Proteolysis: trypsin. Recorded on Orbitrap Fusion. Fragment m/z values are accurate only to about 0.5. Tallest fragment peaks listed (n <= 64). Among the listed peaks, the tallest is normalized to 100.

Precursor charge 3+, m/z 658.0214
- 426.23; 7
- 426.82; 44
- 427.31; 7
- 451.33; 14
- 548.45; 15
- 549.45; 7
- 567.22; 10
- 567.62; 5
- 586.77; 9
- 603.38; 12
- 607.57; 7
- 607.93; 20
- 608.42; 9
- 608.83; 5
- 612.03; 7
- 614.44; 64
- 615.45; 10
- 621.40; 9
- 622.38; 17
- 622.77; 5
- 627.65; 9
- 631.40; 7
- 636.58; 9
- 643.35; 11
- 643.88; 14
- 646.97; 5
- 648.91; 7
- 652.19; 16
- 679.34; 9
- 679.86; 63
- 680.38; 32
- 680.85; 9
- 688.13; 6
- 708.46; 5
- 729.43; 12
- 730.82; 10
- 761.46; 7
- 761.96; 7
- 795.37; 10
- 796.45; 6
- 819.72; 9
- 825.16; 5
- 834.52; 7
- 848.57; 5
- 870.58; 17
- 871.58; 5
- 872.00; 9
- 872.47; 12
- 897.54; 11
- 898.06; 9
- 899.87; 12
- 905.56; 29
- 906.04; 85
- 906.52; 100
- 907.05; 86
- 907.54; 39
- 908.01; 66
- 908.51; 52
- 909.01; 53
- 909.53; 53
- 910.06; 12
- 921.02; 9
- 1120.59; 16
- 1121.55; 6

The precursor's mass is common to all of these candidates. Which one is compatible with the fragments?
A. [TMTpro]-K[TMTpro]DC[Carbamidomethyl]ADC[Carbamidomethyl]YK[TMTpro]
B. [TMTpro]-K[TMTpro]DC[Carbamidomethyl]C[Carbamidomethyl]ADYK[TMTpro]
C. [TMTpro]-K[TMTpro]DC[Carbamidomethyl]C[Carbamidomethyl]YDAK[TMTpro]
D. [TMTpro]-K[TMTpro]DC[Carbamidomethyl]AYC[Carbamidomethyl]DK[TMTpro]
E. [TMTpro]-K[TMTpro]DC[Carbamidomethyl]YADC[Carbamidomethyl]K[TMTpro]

Chosen: B ([TMTpro]-K[TMTpro]DC[Carbamidomethyl]C[Carbamidomethyl]ADYK[TMTpro]).

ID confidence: probable, 95%
Fragment ions:
426.82  b(2) 2+
451.33  y(1)
586.77  b(4) 2+
614.44  y(2)
615.45  y(2) iso1
622.38  b(5) 2+
652.19  parent-H2O 3+
679.86  b(6) 2+
729.43  y(3)
761.46  b(7) 2+
834.52  b(2)-H2O
1120.59  y(6)
1121.55  y(6) iso1